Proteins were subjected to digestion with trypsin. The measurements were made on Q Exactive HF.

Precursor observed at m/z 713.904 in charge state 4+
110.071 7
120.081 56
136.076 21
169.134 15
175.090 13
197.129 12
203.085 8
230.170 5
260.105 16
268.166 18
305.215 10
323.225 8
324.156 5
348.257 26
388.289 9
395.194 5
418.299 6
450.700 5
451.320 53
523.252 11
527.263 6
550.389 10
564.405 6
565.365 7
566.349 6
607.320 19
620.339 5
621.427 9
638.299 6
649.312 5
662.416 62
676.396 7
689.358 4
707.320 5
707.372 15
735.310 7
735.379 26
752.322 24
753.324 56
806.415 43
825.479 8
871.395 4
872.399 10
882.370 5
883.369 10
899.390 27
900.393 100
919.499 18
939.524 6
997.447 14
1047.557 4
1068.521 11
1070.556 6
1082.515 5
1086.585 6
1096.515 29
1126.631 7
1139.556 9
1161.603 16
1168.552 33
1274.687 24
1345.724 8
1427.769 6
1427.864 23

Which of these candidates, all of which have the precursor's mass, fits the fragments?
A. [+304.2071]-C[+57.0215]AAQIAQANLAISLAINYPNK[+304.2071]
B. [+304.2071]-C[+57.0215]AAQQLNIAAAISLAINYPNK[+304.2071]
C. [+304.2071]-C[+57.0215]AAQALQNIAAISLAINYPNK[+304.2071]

The answer is C. Ion matches (b and y): 10 for A, 9 for B and 13 for C.

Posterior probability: 99%
Peak assignments: 451.32 y(1); 565.37 y(2); 662.42 y(3); 825.48 y(4); 939.52 y(5); 607.32 b(3); 735.38 b(4); 806.42 b(5); 919.50 b(6); 1047.56 b(7); 1161.60 b(8); 1274.69 b(9); 1345.72 b(10); 136.08 imm. Y; 305.22 whole tag